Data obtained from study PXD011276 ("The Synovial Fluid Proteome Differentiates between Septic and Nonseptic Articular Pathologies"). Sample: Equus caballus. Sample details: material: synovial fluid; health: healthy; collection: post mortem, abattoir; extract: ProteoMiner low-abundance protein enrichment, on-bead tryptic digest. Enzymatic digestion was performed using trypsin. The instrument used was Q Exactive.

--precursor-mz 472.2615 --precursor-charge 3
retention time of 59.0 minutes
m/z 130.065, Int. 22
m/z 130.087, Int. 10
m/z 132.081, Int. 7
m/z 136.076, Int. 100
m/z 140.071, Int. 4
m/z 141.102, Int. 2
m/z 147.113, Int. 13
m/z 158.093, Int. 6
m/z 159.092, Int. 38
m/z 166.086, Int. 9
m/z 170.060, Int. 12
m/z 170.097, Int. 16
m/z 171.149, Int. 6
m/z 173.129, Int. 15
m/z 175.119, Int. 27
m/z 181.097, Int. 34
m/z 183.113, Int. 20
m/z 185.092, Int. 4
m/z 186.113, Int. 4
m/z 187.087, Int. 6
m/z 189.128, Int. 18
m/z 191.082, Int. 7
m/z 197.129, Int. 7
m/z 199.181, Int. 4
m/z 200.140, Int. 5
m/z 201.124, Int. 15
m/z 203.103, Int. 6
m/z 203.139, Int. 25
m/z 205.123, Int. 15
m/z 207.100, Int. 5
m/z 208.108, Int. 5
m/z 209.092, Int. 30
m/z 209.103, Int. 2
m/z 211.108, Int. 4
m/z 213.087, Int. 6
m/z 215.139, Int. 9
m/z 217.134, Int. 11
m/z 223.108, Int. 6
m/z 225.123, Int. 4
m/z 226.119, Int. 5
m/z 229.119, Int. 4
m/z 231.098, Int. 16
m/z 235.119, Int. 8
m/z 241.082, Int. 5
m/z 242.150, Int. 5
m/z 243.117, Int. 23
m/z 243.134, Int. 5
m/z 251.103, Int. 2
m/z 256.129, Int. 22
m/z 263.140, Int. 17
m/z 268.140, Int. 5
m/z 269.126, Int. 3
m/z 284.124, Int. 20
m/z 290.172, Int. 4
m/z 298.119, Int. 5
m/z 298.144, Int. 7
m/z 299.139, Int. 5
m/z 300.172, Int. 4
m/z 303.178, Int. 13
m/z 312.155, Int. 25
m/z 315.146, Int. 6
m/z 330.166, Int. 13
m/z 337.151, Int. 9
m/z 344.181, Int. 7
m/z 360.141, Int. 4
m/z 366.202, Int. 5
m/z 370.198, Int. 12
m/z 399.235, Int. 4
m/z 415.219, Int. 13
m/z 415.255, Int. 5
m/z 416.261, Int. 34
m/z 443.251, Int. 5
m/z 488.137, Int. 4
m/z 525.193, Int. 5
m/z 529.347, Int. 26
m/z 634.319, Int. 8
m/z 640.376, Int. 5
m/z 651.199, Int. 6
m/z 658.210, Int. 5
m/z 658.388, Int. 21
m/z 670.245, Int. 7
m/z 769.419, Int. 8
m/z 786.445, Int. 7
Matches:
1. VTEIWQELLQR | 99%
Molecular formula: C64H103N17O19; Monoisotopic mass: 1413.7616 Da; Precursor mass error: +0.7 ppm; Intensity explained: 31%; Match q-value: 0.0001; Protein's organism: Equus caballus; Order not shown by the fragments: V1-T2
Fragment ions: y1-17 (158.09) | imm W (159.09) | a2 (173.13) | y1 (175.12) | b2-18 (183.11) | b2 (201.12) | y2 (303.18) | b3-18 (312.16) | b3 (330.17) | int TEI (344.18) | y3-17 (399.24) | a4 (415.26) | y3 (416.26) | b4 (443.25) | y4 (529.35) | y5-18 (640.38) | y5 (658.39) | y6-17 (769.42) | y6 (786.45)